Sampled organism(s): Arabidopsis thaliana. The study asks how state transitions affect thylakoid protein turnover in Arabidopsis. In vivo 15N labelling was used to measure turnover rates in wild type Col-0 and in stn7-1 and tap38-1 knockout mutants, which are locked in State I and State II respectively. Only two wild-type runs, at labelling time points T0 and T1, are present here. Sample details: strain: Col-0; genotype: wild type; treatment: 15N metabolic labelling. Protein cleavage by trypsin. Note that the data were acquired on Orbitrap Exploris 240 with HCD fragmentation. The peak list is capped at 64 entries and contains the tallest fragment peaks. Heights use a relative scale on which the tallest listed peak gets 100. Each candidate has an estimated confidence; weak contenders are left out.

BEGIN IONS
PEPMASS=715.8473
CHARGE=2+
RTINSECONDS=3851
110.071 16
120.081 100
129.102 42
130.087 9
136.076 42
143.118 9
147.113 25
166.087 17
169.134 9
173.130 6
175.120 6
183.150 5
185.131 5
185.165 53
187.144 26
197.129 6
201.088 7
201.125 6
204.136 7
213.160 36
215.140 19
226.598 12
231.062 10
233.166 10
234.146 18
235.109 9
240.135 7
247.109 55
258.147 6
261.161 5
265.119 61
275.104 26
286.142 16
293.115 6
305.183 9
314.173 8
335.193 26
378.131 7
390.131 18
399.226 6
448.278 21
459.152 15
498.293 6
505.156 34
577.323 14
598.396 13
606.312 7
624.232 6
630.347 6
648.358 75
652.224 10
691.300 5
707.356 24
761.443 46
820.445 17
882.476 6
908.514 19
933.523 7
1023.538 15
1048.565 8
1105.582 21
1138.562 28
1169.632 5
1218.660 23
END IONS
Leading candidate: EYDDFIAELTSK, 0.90
Chemical formula: C64H95N13O24
Monoisotopic mass: 1429.6613 Da
Observed mass: 1429.680 Da
Stretches of unproven order: E1-Y2
Marked peaks:
147.11  y1
234.15  y2
335.19  y3
448.28  y4
577.32  y5
648.36  y6
761.44  y7
908.51  y8
1023.54  y9
1138.56  y10
293.12  b2
129.10  y1-H2O
130.09  y1-NH3
630.35  y6-H2O
275.10  b2-H2O
390.13  b3-H2O
505.16  b4-H2O
652.22  b5-H2O
265.12  a2
185.13  IA internal
187.14  LT-CO internal
197.13  LT-H2O internal
201.09  AE internal
215.14  LT internal
231.06  DD internal
233.17  FI-CO internal
261.16  FI internal
314.17  IAE internal
378.13  DDF internal
120.08  immonium F
136.08  immonium Y